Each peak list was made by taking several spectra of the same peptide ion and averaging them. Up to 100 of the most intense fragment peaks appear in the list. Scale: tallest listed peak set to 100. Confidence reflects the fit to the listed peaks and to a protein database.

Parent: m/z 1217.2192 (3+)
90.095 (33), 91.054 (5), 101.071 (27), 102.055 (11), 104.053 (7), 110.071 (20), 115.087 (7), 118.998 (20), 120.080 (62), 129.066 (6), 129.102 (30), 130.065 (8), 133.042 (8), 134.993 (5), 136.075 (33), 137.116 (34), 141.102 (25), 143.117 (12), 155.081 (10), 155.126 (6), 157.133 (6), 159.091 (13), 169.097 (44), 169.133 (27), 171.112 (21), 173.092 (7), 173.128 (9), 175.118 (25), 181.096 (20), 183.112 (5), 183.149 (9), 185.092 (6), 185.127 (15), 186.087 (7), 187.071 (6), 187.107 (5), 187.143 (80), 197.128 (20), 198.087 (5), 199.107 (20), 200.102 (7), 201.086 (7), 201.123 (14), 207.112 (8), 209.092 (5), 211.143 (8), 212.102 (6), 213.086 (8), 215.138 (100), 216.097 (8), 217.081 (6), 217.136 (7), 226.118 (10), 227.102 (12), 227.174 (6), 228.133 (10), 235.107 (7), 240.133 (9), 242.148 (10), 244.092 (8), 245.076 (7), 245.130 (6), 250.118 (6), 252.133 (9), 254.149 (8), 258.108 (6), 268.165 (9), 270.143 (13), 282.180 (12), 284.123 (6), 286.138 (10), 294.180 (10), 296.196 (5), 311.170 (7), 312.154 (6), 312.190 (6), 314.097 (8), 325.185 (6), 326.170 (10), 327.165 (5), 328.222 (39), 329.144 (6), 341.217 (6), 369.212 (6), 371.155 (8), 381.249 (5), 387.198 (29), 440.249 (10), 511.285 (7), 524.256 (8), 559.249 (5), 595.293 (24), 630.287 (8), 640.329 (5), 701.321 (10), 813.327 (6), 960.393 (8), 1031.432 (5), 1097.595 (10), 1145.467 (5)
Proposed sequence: TILMPTLQAEC[+57.0215]SLDLGC[+57.0215]PVEEFNAFCDAHPDR - 90%
PTMs: carbamidomethylation on C11 and carbamidomethylation on C17
Calculated monoisotopic mass: 3648.6357 Da
Backbone bonds with an ion: 10 of 31
Protein match: Quinolinate synthase (nadA, P11458)
Organism: Escherichia coli
Order not fixed by the main ion series: T1-I2, M4-F22, C26-D27, P30-D31
Matched peaks:
175.118 → y(1)
387.198 → y(3)
524.256 → y(4)
595.293 → y(5)
813.327 → y(7)
960.393 → y(8)
1031.432 → y(9)
1145.467 → y(10)
215.138 → b(2)
328.222 → b(3)
197.128 → b(2)-H2O
187.143 → a(2)
286.138 → internal-DLG
294.180 → internal-PTL-H2O
312.190 → internal-PTL
326.170 → internal-PVE
329.144 → internal-QAE
440.249 → internal-PTLQ
511.285 → internal-PTLQA
640.329 → internal-PTLQAE
101.071 → immonium Q
102.055 → immonium E
104.053 → immonium M
110.071 → immonium H
120.080 → immonium F
133.042 → immonium C(cam)

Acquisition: The sample was obtained from Escherichia coli. Tandem mass spectra were obtained by HCD.